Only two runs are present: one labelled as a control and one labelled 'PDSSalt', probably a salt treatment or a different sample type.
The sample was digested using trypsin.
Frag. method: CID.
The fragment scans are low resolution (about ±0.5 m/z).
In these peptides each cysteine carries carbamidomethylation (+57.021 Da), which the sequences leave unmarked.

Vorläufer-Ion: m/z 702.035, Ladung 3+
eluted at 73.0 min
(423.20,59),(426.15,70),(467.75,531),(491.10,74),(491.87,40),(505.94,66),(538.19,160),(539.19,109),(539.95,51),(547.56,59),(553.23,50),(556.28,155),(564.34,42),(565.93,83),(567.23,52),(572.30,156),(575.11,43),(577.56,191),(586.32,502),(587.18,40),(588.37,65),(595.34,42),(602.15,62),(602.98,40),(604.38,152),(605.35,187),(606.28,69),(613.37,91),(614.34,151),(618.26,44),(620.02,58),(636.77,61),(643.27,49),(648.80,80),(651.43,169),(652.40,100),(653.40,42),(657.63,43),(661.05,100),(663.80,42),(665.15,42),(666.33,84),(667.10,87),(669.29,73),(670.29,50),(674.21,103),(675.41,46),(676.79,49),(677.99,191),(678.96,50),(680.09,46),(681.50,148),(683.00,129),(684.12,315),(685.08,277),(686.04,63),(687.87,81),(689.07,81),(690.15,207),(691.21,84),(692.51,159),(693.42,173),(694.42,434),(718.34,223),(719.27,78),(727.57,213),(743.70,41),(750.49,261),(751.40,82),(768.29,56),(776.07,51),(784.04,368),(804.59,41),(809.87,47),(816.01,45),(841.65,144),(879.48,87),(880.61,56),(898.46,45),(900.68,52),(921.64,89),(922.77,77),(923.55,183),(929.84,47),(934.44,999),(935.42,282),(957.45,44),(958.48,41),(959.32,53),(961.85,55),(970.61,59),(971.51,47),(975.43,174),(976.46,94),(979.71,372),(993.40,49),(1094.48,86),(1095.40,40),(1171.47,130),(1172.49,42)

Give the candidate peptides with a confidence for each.
* RAPDQTVELTNEVIDYLK (confident, 99%)

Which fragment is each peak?
538.19 is y4, 556.28 is b10^2+, 604.38 is y10^2+ or b11-18^2+, 613.37 is b11^2+, 651.43 is y5, 677.99 is b12^2+, 718.34 is y12^2+ or b13-18^2+, 727.57 is b13^2+, 750.49 is y6, 751.40 is y6 M+1, 768.29 is b7, 784.04 is b14^2+, 841.65 is b15^2+, 879.48 is y7, 880.61 is y7 M+1, 979.71 is b17^2+, 1094.48 is y9, 1095.40 is y9 M+1